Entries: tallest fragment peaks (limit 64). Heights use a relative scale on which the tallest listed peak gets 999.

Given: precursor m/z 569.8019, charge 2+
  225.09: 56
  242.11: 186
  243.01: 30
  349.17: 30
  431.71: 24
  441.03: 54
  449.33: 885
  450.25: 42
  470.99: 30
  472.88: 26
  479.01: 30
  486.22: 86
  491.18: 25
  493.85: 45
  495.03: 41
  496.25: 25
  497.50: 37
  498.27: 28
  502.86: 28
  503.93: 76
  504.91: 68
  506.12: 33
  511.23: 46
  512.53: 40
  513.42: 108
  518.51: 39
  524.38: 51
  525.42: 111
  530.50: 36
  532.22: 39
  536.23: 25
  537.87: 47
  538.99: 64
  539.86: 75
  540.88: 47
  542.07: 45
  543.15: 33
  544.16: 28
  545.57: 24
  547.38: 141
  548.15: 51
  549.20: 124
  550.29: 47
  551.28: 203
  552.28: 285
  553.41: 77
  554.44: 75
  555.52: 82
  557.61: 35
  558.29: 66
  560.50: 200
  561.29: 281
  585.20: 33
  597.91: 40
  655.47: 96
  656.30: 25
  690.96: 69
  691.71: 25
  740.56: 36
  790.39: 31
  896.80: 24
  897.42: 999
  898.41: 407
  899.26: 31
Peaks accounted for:
  225.09 b2-NH3
  242.11 b2
  349.17 y3
  449.33 y8²⁺
  486.22 y4
  513.42 y9²⁺
  536.23 b5-H2O
  585.20 y5
  790.39 b7
  897.42 y8
  898.41 y8 iso1
Best candidate: LQPSQVHSSR [0.99]
Chemical formula: C47H79N17O16; Monoisotopic mass: 1137.5891 Da; Share of listed intensity explained: 46%; Cleavages seen: 5 of 9; Species: Mus musculus

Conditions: The specimen is from Mus musculus. Sample conditions: material: pulmonary artery smooth muscle cells; treatment: hypoxia. The digestion used trypsin. Note that the instrument was Orbitrap Fusion ETD. Low-resolution MS/MS; allow 0.5 m/z on fragment masses.